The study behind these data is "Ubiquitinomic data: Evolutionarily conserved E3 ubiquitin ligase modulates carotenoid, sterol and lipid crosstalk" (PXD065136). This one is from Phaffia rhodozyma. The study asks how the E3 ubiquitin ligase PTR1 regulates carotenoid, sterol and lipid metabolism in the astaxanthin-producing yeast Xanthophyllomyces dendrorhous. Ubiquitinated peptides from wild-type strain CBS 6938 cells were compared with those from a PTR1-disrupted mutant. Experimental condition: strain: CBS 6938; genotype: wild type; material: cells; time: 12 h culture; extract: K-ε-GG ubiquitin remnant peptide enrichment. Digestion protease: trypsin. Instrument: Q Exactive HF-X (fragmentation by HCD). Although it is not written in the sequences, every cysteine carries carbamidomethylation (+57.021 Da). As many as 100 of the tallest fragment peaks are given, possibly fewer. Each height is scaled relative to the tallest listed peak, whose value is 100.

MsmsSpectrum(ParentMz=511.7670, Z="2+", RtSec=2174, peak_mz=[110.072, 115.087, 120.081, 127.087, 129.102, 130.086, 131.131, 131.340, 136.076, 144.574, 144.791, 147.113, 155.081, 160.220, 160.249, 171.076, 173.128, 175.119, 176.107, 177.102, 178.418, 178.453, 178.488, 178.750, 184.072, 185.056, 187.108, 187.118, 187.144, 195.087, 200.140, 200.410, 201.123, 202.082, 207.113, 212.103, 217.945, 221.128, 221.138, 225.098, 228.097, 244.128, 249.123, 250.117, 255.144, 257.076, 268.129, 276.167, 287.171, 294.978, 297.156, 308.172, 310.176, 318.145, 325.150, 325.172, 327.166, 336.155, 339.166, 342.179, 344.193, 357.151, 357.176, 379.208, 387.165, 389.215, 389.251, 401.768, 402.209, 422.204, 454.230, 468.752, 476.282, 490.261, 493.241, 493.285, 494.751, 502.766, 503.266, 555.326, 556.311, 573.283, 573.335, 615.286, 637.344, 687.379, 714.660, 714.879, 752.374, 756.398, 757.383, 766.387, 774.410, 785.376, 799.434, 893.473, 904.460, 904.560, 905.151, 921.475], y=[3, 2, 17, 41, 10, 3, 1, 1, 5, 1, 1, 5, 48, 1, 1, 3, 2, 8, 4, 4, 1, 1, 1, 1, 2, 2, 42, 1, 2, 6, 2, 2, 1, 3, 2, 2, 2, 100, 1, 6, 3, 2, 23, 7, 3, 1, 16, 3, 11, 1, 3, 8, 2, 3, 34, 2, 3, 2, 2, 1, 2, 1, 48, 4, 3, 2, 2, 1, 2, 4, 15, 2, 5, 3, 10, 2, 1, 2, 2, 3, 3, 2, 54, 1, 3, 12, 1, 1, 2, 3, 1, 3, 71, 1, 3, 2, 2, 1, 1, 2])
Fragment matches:
mz,ion
175.119,y1+
276.167,y2+
389.251,y3+
476.282,y4+
573.335,y5+
287.171,y5++
687.379,y6+
344.193,y6++
774.410,y7+
921.475,y8+
249.123,b2+
336.155,b3+
555.326,y5-H2O+
556.311,y5-NH3+
756.398,y7-H2O+
757.383,y7-NH3+
904.460,y8-NH3+
318.145,b3-H2O+
221.128,a2+
502.766,parent-H2O++
173.128,internal SL-CO
184.072,internal SN-H2O
201.123,internal SL
202.082,internal SN
212.103,internal NP
120.081,Imm-F
503.266,parent-H2O++ isotope
Assignment: TFSNPSLTR
Match confidence: confident, 99%
Alternatives: nothing close
PTMs: none | Formula: C44H71N13O15 | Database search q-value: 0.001 | Source protein: Nuclear polyadenylated RNA binding protein (A0A0F7STH9) | Species: Phaffia rhodozyma | Neutral mass: 1021.519 Da | Residues whose order the peaks leave open: none